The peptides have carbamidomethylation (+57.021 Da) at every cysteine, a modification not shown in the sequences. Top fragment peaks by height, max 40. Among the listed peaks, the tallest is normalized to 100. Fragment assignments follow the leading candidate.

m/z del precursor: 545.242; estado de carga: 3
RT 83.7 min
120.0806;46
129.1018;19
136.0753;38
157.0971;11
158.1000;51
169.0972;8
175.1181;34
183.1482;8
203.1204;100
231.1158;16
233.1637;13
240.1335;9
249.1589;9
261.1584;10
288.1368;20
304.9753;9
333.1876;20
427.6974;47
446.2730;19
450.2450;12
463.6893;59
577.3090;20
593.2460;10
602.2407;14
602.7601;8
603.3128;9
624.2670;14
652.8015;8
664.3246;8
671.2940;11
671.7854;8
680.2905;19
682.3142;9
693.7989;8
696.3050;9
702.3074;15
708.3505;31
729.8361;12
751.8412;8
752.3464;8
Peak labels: imm(F) (120.0806) | VG-CO internal (129.1018) | VG internal (157.0971) | PA internal (169.0972) | y1 (175.1181) | a2 (203.1204) | b2 (231.1158) | PAA internal (240.1335) | b3 (288.1368) | y3 (333.1876) | y4 (446.2730) | y5 (577.3090) | y11^2 (624.2670) | y13-NH3^2 (693.7989) | y13^2 (702.3074) | y6 (708.3505) | y14^2 (751.8412) | y14^2 13C (752.3464)
Best hit: MVGVPAAFDMMLTGR + a calcium ion in place of two protons (+37.947 Da) (site open)
ID confidence: 90%
Measured neutral mass: 1632.704 Da

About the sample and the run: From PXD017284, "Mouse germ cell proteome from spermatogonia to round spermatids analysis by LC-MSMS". Taxon: Mus musculus. Experimental condition: material: male germ cells; fraction: fraction 5. Proteolytic enzyme: trypsin. The peptide ions were fragmented by HCD; the mass spectrometer was Q Exactive HF.